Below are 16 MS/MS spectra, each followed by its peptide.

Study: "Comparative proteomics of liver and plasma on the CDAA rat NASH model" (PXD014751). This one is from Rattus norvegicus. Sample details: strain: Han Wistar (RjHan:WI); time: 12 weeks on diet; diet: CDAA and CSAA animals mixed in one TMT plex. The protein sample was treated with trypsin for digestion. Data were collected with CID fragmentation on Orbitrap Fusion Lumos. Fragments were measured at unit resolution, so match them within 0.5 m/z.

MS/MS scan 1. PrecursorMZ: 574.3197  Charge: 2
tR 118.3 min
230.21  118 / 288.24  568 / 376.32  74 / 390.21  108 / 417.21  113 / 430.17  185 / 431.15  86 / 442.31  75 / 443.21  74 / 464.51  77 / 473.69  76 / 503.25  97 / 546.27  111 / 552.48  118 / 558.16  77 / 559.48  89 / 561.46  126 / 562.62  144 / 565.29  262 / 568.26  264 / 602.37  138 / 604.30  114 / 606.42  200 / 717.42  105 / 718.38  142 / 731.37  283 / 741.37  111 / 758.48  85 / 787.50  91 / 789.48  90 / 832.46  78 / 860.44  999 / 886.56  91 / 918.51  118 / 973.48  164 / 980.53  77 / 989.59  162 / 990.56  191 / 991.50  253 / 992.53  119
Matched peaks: 288.24 (y2 +LR), 417.21 (y3 +E), 546.27 (y4 +E), 758.48 (y6 +LV), 390.21 (b1 +[+229.1629]-C[+57.0215]), 503.25 (b2 +L), 602.37 (b3 +V), 731.37 (b4 +E), 860.44 (b5 +E), 973.48 (b6 +L), 741.37 (y6-NH3), 832.46 (a5), 565.29 (parent-H2O++)
Candidate peptides:
1. [+229.1629]-C[+57.0215]LVEELR (confident)
Formula: C46[13C]4H87N12[15N]O15S
Precursor mass error: -1.9 ppm
Bond coverage: 6 of 6

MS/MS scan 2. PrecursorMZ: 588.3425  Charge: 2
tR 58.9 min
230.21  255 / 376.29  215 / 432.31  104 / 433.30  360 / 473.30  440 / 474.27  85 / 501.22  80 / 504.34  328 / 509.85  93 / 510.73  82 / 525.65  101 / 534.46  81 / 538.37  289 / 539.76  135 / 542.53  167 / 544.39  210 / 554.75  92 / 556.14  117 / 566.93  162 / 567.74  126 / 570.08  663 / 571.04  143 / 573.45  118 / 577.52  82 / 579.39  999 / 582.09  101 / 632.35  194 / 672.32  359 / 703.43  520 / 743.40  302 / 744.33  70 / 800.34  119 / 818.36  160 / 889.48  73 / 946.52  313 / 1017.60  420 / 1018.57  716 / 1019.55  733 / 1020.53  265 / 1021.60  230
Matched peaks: 376.29 (y1 +K[+229.1629]), 433.30 (y2 +G), 504.34 (y3 +A), 632.35 (y4 +Q), 703.43 (y5 +A), 889.48 (y7 +GE), 473.30 (b3 +[+229.1629]-GGE), 544.39 (b4 +A), 672.32 (b5 +Q), 743.40 (b6 +A), 800.34 (b7 +G), 579.39 (parent-H2O++), 474.27 (b3 M+1), 744.33 (b6 M+1)
Candidate peptides:
1. [+229.1629]-GGEAQAGK[+229.1629] (confident)
Formula: C44[13C]8H88N12[15N]2O16
Precursor mass error: -0.6 ppm
Bond coverage: 6 of 7

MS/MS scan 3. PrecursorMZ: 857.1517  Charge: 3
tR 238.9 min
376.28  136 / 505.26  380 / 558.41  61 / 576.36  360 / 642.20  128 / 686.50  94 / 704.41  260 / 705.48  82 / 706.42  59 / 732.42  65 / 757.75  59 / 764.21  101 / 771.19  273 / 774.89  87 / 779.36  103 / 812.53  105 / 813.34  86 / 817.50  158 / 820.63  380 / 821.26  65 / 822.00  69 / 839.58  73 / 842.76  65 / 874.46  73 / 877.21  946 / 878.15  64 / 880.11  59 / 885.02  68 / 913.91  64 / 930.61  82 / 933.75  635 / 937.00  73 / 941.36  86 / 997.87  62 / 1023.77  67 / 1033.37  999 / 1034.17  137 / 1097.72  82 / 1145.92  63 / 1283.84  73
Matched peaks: 376.28 (y1 +K[+229.1629]), 505.26 (y2 +E), 576.36 (y3 +A), 704.41 (y4 +Q), 817.50 (y5 +L), 930.61 (y6 +I), 812.53 (b5), 642.20 (b10++), 771.19 (b12++ +EE), 820.63 (b13++ +V), 877.21 (b14++ +I), 933.75 (b15++ +L), 1033.37 (b17++ +QA), 1097.72 (b18++ +E), 686.50 (y4-H2O), 705.48 (y4 M+1)
Candidate peptides:
1. [+229.1629]-LENLLQGGEVEEVILQAEK[+229.1629] (fairly confident)
Formula: C108[13C]8H195N25[15N]2O37
Precursor mass error: -3.3 ppm
Bond coverage: 9 of 18

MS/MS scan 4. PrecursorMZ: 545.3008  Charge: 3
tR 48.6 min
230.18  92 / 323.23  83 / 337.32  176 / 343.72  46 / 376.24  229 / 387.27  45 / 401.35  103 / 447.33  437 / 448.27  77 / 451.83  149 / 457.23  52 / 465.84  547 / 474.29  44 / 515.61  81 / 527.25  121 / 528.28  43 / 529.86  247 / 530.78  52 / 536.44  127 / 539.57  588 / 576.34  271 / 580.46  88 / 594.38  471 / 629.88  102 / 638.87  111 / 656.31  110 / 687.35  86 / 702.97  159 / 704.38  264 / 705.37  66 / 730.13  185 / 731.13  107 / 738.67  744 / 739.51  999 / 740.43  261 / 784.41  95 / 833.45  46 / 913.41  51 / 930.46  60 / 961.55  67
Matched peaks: 376.24 (y1 +K[+229.1629]), 447.33 (y2 +A), 576.34 (y3 +E), 704.38 (y4 +Q), 833.45 (y5 +E), 961.55 (y6 +Q), 337.32 (b4++), 401.35 (b5++ +Q), 930.46 (b6 +E), 465.84 (b6++), 529.86 (b7++ +Q), 594.38 (b8++ +E), 629.88 (b9++ +A), 687.35 (y4-NH3), 527.25 (b3-NH3), 656.31 (b4-NH3), 913.41 (b6-NH3), 539.57 (parent-H2O+++), 448.27 (y2 M+1), 528.28 (b3-NH3 M+1), 705.37 (y4 M+1)
Candidate peptides:
1. [+229.1629]-SRAEQEQEAK[+229.1629] (confident)
Formula: C62[13C]8H118N18[15N]2O24
Precursor mass error: -1.9 ppm
Bond coverage: 6 of 9

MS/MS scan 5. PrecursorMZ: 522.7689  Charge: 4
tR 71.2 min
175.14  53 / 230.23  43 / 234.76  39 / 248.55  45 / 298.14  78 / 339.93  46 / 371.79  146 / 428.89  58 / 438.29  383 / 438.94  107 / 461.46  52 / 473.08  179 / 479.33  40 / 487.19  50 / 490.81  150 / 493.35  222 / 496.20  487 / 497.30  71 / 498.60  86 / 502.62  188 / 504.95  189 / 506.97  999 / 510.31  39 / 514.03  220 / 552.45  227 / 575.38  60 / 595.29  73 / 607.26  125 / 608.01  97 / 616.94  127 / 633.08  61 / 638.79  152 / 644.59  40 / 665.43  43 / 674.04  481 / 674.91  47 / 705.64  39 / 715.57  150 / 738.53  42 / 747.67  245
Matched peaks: 175.14 (y1 +R), 438.29 (y5++), 552.45 (y7++ +ID), 616.94 (y8++ +E), 674.04 (y9++ +N), 747.67 (y10++ +M[+15.9949]), 498.60 (y10+++), 595.29 (b3 +[+229.1629]-EHV), 298.14 (b3++), 371.79 (b4++ +M[+15.9949]), 428.89 (b5++ +N), 493.35 (b6++ +E), 607.26 (b8++ +ID), 638.79 (b12+++), 496.20 (b2 or y6++)
Candidate peptides:
1. [+229.1629]-EHVM[+15.9949]NEIDNNK[+229.1629]DR (confident)
Formula: C80[13C]8H144N24[15N]2O30S
Precursor mass error: -0.3 ppm
Bond coverage: 6 of 12

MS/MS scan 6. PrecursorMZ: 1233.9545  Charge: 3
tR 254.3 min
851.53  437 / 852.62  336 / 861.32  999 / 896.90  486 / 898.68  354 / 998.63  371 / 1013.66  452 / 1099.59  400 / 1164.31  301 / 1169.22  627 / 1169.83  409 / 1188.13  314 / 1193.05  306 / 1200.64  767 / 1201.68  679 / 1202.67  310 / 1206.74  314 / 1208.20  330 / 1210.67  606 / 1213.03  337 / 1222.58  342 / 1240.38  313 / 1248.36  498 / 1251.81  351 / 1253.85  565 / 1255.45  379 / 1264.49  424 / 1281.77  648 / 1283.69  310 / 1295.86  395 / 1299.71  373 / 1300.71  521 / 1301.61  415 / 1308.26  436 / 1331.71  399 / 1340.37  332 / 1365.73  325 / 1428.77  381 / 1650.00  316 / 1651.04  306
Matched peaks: 851.53 (y5), 998.63 (y6 +M[+15.9949]), 1099.59 (y7 +T), 1200.64 (y8 +T), 1299.71 (y9 +V), 1428.77 (y10 +E), 1295.86 (y21++), 898.68 (b6), 1013.66 (b7 +D), 1650.00 (b13), 861.32 (b14++ +A), 896.90 (b15++ +A), 1201.68 (y8 M+1), 1651.04 (b13 M+1)
Candidate peptides:
1. [+229.1629]-VIITEIDPINALQAAMEGYEVTTM[+15.9949]DEAC[+57.0215]K[+229.1629] (fairly confident)
Formula: C154[13C]8H265N35[15N]2O54S3
Precursor mass error: -2.2 ppm
Bond coverage: 12 of 28

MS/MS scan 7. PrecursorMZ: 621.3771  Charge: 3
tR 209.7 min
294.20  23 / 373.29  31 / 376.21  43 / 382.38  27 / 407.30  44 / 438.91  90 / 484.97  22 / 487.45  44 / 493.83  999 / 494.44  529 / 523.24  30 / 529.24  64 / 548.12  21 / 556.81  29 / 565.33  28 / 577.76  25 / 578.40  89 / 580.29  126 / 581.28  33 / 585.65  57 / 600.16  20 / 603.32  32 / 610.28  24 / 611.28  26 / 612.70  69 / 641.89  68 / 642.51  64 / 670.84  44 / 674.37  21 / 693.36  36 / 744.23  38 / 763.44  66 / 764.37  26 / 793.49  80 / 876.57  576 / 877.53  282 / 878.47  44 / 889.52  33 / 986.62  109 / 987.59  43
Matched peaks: 376.21 (y1 +K[+229.1629]), 523.24 (y2 +M[+15.9949]), 580.29 (y3 +G), 693.36 (y4 +L), 889.52 (y6 +PV), 986.62 (y7 +P), 493.83 (y7++), 763.44 (b5), 876.57 (b6 +I), 438.91 (b6++), 487.45 (b7++ +P), 641.89 (b10++ +PVL), 674.37 (b4-H2O), 581.28 (y3 M+1), 764.37 (b5 M+1), 877.53 (b6 M+1), 987.59 (y7 M+1)
Candidate peptides:
1. [+229.1629]-YVISAIPPVLGM[+15.9949]K[+229.1629] (confident)
Formula: C82[13C]8H150N16[15N]2O21S
Precursor mass error: -3.1 ppm
Bond coverage: 7 of 12

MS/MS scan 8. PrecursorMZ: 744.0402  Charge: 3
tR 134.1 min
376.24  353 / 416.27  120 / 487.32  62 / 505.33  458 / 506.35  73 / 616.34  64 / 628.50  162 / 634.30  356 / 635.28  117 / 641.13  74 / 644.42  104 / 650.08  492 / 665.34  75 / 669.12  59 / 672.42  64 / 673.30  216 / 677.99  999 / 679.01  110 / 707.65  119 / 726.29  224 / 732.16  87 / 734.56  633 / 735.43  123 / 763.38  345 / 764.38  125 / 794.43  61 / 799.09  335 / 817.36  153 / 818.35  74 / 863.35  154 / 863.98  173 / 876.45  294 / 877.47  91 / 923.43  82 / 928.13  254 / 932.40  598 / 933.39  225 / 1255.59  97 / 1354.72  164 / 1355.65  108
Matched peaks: 376.24 (y1 +K[+229.1629]), 505.33 (y2 +E), 634.30 (y3 +E), 763.38 (y4 +E), 876.45 (y5 +L), 650.08 (y9++), 707.65 (y10++ +D), 817.36 (b6), 932.40 (b7 +D), 1255.59 (b10 +PPE), 628.50 (b10++), 1354.72 (b11 +V), 677.99 (b11++), 734.56 (b12++ +L), 799.09 (b13++ +E), 863.35 (b14++ +E), 928.13 (b15++ +E), 487.32 (y2-H2O), 616.34 (y3-H2O), 635.28 (y3 M+1), 764.38 (y4 M+1), 818.35 (b6 M+1), 877.47 (y5 M+1), 933.39 (b7 M+1), 1355.65 (b11 M+1)
Candidate peptides:
1. [+229.1629]-TDGQGEDPPEVLEEEK[+229.1629] (confident)
Formula: C89[13C]8H154N20[15N]2O37
Precursor mass error: -3.0 ppm
Bond coverage: 8 of 15

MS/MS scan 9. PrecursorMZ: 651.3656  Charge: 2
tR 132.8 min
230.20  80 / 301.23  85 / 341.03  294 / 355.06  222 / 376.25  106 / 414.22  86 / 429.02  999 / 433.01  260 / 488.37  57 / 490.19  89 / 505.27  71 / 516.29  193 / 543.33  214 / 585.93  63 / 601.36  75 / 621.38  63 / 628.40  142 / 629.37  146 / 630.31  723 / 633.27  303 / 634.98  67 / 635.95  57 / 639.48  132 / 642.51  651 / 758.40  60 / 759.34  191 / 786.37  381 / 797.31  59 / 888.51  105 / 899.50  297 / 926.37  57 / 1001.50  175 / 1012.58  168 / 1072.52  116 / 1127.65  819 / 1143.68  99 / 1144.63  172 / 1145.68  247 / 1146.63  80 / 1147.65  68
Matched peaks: 516.29 (y4), 759.34 (y6 +NE), 888.51 (y7 +E), 1001.50 (y8 +I), 301.23 (b1 +[+229.1629]-A), 414.22 (b2 +I), 543.33 (b3 +E), 786.37 (b5 +NE), 899.50 (b6 +L), 1012.58 (b7 +L), 1127.65 (b8 +D), 628.40 (y5-NH3), 629.37 (a4), 758.40 (a5), 642.51 (parent-H2O++)
Candidate peptides:
1. [+229.1629]-AIENELLDR (confident)
Formula: C53[13C]4H97N14[15N]O19
Precursor mass error: -1.8 ppm
Bond coverage: 7 of 8

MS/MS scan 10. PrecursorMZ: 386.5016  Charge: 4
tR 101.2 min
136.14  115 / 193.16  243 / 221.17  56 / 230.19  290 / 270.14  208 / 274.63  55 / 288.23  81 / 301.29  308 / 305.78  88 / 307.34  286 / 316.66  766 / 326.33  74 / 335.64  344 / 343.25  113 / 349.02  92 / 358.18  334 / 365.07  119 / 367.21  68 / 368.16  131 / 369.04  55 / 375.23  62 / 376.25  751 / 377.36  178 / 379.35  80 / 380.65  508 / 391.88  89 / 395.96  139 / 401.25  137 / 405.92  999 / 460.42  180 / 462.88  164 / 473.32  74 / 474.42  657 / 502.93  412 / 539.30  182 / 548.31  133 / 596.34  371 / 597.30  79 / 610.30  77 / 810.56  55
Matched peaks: 376.25 (y1 +K[+229.1629]), 539.30 (y2 +Y), 270.14 (y2++), 596.34 (y3 +G), 367.21 (y4++ +H), 473.32 (y6++ +VL), 810.56 (b5), 405.92 (b5++), 474.42 (b6++ +H), 316.66 (b6+++), 502.93 (b7++ +G), 335.64 (b7+++), 349.02 (y7+++ or b4++), 358.18 (a1 or y1-H2O), 136.14 (immonium Y), 377.36 (y1 M+1), 597.30 (y3 M+1)
Candidate peptides:
1. [+229.1629]-RIVVLHGYK[+229.1629] (confident)
Formula: C67[13C]8H125N17[15N]2O15
Precursor mass error: -2.5 ppm
Bond coverage: 5 of 8

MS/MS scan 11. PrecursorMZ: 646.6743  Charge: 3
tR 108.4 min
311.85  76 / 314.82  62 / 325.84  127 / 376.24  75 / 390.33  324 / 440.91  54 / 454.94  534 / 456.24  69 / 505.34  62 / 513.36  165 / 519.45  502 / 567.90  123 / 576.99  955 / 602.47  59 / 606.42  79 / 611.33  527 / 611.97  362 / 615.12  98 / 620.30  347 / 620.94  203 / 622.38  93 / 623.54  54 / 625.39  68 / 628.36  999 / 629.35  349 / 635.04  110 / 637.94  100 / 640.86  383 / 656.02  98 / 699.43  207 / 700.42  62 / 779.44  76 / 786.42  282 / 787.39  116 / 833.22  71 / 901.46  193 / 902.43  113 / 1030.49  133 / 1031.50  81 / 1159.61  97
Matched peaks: 628.36 (y6), 314.82 (y6++), 699.43 (y7 +A), 786.42 (y8 +S), 901.46 (y9 +D), 1030.49 (y10 +E), 1159.61 (y11 +E), 456.24 (b2 +[+229.1629]-LI), 513.36 (b3 +G), 325.84 (b4++ +H), 779.44 (b5 +E), 390.33 (b5++), 454.94 (b6++ +E), 519.45 (b7++ +E), 576.99 (b8++ +D), 620.30 (b9++ +S), 656.02 (b10++ +A), 833.22 (b14++), 567.90 (b8-H2O++), 622.38 (a4), 611.33 (b9-H2O++ or y6-NH3), 640.86 (parent-H2O+++), 629.35 (y6 M+1), 700.42 (y7 M+1), 787.39 (y8 M+1), 902.43 (y9 M+1), 1031.50 (y10 M+1)
Candidate peptides:
1. [+229.1629]-LIGHEEEDSAPTGVVR (confident)
Formula: C80[13C]4H137N22[15N]O29
Precursor mass error: -2.4 ppm
Bond coverage: 10 of 15

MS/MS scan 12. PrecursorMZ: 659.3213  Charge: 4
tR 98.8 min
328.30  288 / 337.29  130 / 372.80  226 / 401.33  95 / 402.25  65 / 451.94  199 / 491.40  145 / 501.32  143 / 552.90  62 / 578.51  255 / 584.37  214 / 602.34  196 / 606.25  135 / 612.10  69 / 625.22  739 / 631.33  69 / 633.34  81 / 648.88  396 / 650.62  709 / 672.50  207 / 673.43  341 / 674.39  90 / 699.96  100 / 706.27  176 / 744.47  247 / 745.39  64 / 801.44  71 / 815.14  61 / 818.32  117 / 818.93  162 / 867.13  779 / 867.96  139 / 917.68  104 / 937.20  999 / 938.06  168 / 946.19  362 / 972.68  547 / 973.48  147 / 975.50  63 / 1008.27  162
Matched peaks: 633.34 (y5), 818.32 (y13++), 867.13 (y14++ +P), 578.51 (y14+++), 917.68 (y15++ +T), 612.10 (y15+++), 946.19 (y16++ +G), 631.33 (y16+++), 501.32 (b3 +[+229.1629]-TAV), 602.34 (b4 +T), 673.43 (b5 +A), 744.47 (b6 +A), 801.44 (b7 +G), 451.94 (b8++ +T), 937.20 (b16++), 972.68 (y17-H2O++), 584.37 (b4-H2O), 699.96 (b12-H2O++)
Candidate peptides:
1. [+229.1629]-TAVTAAGTPC[+57.0215]QEWAAQEPHSHR (fairly confident)
Formula: C109[13C]4H173N34[15N]O36S
Precursor mass error: -1.8 ppm
Bond coverage: 9 of 21

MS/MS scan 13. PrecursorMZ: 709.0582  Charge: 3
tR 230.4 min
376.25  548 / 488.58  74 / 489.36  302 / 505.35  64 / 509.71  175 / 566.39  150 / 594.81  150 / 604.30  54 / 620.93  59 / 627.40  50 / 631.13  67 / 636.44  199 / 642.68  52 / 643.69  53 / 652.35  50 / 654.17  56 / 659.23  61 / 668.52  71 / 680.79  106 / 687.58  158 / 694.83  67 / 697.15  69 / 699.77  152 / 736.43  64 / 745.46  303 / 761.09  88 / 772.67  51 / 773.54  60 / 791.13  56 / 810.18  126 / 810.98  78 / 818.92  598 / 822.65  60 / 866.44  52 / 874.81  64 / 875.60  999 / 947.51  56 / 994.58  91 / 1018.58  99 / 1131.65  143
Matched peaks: 376.25 (y1 +K[+229.1629]), 489.36 (y2 +I), 636.44 (y3 +F), 822.65 (y5 +GE), 994.58 (y7 +GD), 947.51 (b7), 1018.58 (b8 +A), 509.71 (b8++), 1131.65 (b9 +L), 566.39 (b9++), 594.81 (b10++ +G), 652.35 (b11++ +D), 680.79 (b12++ +G), 745.46 (b13++ +E), 818.92 (b14++ +F), 875.60 (b15++ +I), 736.43 (b13-H2O++), 810.18 (b14-H2O++), 866.44 (b15-H2O++)
Candidate peptides:
1. [+229.1629]-MGTSVLEALGDGEFIK[+229.1629] (confident)
Formula: C89[13C]8H159N19[15N]2O29S
Precursor mass error: -0.7 ppm
Bond coverage: 9 of 15

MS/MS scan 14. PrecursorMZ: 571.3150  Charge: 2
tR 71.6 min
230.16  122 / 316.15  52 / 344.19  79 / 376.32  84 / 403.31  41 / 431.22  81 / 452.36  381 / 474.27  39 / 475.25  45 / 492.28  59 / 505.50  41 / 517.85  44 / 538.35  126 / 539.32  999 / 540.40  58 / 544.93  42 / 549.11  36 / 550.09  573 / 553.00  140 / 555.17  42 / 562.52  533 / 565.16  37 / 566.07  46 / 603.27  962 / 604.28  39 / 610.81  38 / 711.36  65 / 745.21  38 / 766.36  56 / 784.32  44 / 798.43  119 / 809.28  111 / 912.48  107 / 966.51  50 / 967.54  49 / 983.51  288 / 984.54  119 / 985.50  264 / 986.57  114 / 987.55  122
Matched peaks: 376.32 (y1 +K[+229.1629]), 539.32 (y2 +Y), 711.36 (y4 +GD), 798.43 (y5 +S), 344.19 (b2 +[+229.1629]-GG), 431.22 (b3 +S), 603.27 (b5 +GD), 766.36 (b6 +Y), 316.15 (a2), 403.31 (a3), 562.52 (parent-H2O++), 540.40 (y2 M+1), 604.28 (b5 M+1)
Candidate peptides:
1. [+229.1629]-GGSGDYK[+229.1629] (fairly confident)
Formula: C44[13C]8H82N10[15N]2O16
Precursor mass error: -2.3 ppm
Bond coverage: 4 of 6

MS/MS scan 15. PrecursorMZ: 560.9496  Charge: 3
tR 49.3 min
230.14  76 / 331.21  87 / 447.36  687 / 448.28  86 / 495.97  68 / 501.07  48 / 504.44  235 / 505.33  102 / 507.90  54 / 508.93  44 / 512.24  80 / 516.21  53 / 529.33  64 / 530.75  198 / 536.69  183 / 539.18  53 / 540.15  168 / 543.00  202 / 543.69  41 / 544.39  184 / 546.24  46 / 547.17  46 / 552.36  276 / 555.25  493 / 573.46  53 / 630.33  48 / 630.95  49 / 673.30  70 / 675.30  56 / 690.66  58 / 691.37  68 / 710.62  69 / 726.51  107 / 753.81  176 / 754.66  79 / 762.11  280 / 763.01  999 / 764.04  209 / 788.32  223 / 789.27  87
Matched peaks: 447.36 (y5++), 544.39 (b3 +[+229.1629]-ANE), 673.30 (b4 +E), 788.32 (b5 +D), 573.46 (b6++ +K[+229.1629]), 630.33 (b7++ +N), 710.62 (b8++ +C[+57.0215]), 753.81 (b9++ +S), 555.25 (parent-H2O+++), 789.27 (b5 M+1)
Candidate peptides:
1. [+229.1629]-ANEEDK[+229.1629]NC[+57.0215]SR (confident)
Formula: C61[13C]8H115N19[15N]2O25S
Precursor mass error: -2.0 ppm
Bond coverage: 7 of 9

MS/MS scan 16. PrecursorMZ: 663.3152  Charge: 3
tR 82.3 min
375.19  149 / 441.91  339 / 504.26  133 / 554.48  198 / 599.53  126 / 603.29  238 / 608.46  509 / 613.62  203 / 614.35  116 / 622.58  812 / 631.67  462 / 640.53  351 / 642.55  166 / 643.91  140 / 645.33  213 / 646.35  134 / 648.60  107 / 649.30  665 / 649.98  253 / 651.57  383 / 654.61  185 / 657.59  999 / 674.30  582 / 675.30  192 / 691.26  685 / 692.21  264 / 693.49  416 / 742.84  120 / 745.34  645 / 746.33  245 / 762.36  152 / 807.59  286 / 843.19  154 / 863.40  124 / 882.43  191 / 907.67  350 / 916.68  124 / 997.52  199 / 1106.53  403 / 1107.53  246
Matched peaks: 375.19 (y3 +AER), 504.26 (y4 +E), 603.29 (y5 +V), 674.30 (y6 +A), 745.34 (y7 +A), 882.43 (y8 +H), 441.91 (y8++), 997.52 (y9 +D), 649.30 (y12++ +ATQ), 691.26 (b4), 762.36 (b5 +A), 863.40 (b6 +T), 1106.53 (b8 +QD), 622.58 (b9++ +H), 693.49 (b11++ +AA), 742.84 (b12++ +V), 807.59 (b13++ +E), 843.19 (b14++ +A), 907.67 (b15++ +E), 675.30 (y6 M+1), 692.21 (b4 M+1), 746.33 (y7 M+1), 1107.53 (b8 M+1)
Candidate peptides:
1. [+229.1629]-SMQDATQDHAAVEAER (confident)
Formula: C77[13C]4H131N24[15N]O31S
Precursor mass error: -1.5 ppm
Bond coverage: 12 of 15